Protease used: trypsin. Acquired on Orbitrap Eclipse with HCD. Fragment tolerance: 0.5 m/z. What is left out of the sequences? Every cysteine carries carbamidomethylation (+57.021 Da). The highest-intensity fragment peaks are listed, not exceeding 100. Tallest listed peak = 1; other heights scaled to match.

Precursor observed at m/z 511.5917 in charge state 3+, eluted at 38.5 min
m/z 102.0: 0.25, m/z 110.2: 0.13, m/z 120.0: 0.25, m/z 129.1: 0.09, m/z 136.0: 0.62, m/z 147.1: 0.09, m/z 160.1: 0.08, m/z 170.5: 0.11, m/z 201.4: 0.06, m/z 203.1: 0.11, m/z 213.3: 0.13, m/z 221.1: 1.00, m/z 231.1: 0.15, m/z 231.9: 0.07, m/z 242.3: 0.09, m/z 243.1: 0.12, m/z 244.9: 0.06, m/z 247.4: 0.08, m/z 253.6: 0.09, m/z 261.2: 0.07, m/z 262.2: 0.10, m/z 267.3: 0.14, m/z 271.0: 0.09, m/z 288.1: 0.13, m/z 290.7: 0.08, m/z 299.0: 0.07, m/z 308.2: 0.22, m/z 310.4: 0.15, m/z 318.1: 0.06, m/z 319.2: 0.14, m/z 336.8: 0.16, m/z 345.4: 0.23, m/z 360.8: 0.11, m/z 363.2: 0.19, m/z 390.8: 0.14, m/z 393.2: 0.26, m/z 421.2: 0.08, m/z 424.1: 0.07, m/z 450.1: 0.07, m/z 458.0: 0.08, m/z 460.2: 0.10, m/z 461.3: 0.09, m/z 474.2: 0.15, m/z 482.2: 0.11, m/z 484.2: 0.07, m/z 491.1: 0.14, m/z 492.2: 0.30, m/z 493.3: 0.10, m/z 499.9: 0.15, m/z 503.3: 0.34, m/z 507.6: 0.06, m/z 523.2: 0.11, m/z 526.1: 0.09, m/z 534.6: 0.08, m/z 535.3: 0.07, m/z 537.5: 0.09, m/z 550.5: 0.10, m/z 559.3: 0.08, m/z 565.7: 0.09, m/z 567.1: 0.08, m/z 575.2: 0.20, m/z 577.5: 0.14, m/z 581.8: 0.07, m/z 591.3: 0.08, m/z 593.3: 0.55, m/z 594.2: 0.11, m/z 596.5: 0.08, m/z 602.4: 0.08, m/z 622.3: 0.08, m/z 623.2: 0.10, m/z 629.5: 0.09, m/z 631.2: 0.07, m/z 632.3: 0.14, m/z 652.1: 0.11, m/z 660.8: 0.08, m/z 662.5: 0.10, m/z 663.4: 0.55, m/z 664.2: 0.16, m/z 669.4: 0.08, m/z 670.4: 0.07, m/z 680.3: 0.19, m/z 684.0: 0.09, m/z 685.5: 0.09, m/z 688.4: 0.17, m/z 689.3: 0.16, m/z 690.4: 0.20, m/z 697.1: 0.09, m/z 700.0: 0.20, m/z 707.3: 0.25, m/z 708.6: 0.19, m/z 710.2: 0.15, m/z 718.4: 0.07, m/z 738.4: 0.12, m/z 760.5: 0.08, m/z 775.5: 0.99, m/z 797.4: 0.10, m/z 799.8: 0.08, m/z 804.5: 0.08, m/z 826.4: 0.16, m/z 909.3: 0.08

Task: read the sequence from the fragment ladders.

A neutral mass of 1531.753 Da follows from the precursor at m/z 511.5917 with charge 3+.

From the C-terminus, the y series, with water plus one proton (19.018) as its origin:
y1 147.1: +128.1 = K/Q
y2 262.2: +115.1 = D
y3 363.2: +101.0 = T
y4 492.2: +129.0 = E
y5 593.3: +101.1 = T
y6 707.3: +114.0 = N
MH+ - last y ion: 825.5 = a gap of unknown composition

b ladder from the N-terminus, baseline proton = 1.007:
b(n) 308.2: +307.2 = perhaps C(+57.02) + F, or C(+57.02) + M(+15.99) (order unknown)
b(n) 421.2: +113.0 = L/I
b(n) 663.4: +242.2 = perhaps E + L/I, or K/Q + N (order unknown)
b(n) 826.4: +163.0 = Y

The steps fix <gap 307.2>L<gap 242.2>YNTETD(K/Q), where a mass stands for residues that they leave open. L is written for L/I.

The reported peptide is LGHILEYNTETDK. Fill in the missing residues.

307.2 Da is LGH, whose residues add up to 307.164.
242.2 Da is LE, whose residues add up to 242.127.
The peptide's calculated mass is 1531.752 Da.

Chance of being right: 0.99
Identified fragments:
* 110.2 = H immonium
* 129.1 = y1-H2O
* 136.0 = Y immonium
* 147.1 = y1
* 262.2 = y2
* 308.2 = b3
* 363.2 = y3
* 421.2 = b4
* 474.2 = y4-H2O or y12+++
* 492.2 = y4
* 493.3 = y4 isotope
* 593.3 = y5
* 594.2 = y5 isotope
* 663.4 = b6
* 707.3 = y6
* 826.4 = b7